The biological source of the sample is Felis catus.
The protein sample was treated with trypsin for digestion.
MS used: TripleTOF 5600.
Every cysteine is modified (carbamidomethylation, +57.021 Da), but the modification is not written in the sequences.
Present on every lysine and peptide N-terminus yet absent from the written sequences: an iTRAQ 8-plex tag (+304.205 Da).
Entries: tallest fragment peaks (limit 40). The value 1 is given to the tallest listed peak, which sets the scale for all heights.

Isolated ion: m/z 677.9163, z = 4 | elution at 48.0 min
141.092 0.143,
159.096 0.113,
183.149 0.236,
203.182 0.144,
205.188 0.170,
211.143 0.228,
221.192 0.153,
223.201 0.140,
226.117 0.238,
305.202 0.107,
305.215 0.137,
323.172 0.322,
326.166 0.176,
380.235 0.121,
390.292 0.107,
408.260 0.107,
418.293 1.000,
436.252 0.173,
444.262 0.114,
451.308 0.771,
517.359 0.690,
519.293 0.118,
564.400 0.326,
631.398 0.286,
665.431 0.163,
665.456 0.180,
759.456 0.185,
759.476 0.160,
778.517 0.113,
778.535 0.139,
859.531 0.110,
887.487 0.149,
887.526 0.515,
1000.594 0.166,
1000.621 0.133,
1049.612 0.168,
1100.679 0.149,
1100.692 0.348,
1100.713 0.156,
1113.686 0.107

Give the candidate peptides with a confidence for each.
LVNQQLLADPLVPPQLTIK, 99%

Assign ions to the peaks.
183.149 (internal PL-CO), 211.143 (internal PL), 226.117 (internal PQ), 323.172 (internal PPQ), 418.293 (b1), 436.252 (internal PPQL), 517.359 (b2), 564.400 (y2), 631.398 (b3), 665.456 (y3), 759.476 (b4), 778.535 (y4), 859.531 (a5), 887.526 (b5), 1000.621 (b6), 1100.692 (y7), 1113.686 (b7)

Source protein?
NADH-ubiquinone oxidoreductase 75 kDa subunit, mitochondrial (NDUFS1, A0ABI7ZB33), residues 638 to 656.

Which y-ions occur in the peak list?
y2, y3, y4 and y7.

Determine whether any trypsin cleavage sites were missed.
No missed sites.